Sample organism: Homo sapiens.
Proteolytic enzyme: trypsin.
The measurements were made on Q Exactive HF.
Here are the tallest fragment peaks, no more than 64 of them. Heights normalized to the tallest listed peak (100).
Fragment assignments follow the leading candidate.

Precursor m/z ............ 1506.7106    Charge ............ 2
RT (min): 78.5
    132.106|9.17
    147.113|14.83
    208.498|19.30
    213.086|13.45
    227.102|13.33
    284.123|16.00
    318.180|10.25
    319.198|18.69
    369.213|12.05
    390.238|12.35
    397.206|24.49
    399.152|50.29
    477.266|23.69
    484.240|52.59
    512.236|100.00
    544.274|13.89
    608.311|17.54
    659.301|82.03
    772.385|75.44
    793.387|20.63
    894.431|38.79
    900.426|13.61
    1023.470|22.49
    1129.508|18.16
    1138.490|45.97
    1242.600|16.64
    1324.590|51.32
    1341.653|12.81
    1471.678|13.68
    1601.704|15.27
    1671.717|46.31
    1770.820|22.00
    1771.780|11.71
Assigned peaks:
147.11: y1
319.20: y3
390.24: y4
477.27: y5
608.31: y6
793.39: y8
894.43: y9
1023.47: y10
1138.49: y11
1324.59: y13
1471.68: y14
1770.82: y17
213.09: b2
399.15: b4
512.24: b5
659.30: b6
772.39: b7
1129.51: b10
1242.60: b11
1341.65: b12
484.24: a5
227.10: internal PE
284.12: internal PEG
318.18: internal GLF
397.21: internal PEGL
544.27: internal PEGLF
First choice: DPEGLFLQDNIVAEFSVDETGQMSATAK
Confidence in the match: almost certain, 99%
PTMs: none
Formula: C130H202N32O48S
Matched intensity: 86%
Backbone bonds with an ion: 19 of 27
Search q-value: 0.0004